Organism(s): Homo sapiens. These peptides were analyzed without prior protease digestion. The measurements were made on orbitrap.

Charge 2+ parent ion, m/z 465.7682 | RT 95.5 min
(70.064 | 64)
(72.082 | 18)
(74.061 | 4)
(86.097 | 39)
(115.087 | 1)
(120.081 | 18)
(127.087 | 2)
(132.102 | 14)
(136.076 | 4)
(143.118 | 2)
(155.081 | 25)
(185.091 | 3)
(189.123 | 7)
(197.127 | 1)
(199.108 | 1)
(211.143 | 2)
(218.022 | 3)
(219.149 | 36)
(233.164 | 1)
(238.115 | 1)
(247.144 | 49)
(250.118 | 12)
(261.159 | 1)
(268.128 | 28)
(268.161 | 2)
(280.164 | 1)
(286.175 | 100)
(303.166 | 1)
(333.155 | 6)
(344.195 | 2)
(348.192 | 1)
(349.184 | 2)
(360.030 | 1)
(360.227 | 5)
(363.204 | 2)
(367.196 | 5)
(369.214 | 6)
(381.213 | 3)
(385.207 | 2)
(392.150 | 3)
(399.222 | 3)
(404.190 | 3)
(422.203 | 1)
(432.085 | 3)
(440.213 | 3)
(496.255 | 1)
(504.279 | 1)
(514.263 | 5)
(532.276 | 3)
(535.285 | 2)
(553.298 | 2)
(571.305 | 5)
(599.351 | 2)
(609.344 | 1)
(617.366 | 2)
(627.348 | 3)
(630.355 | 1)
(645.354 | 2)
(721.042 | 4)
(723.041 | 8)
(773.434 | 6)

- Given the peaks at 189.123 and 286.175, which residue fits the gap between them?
  The two peaks differ by 97.052; this matches proline (P), residue mass 97.053.

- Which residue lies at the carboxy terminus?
  L/I, that is, leucine or isoleucine.

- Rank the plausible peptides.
  1. VFLPSTPGL (99%)

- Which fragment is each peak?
    286.175 y3
  70.064 imm(P)
  247.144 b2
  86.097 imm(L/I)
  219.149 a2
  155.081 internal-PG
  120.081 imm(F)
  72.082 imm(V)
  132.102 y1
  189.123 y2
  369.214 y4-H2O
  360.227 b3
  571.305 y6
  74.061 imm(T)
  399.222 internal-LPST
  440.213 internal-PSTPG
  627.348 b6-H2O
  185.091 internal-PS
  617.366 a6
  645.354 b6
  127.087 internal-PG-CO
  553.298 y6-H2O
  211.143 internal-LP
  261.159 internal-FL
  199.108 internal-TP
  233.164 internal-FL-CO

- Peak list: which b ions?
  b2, b3 and b6.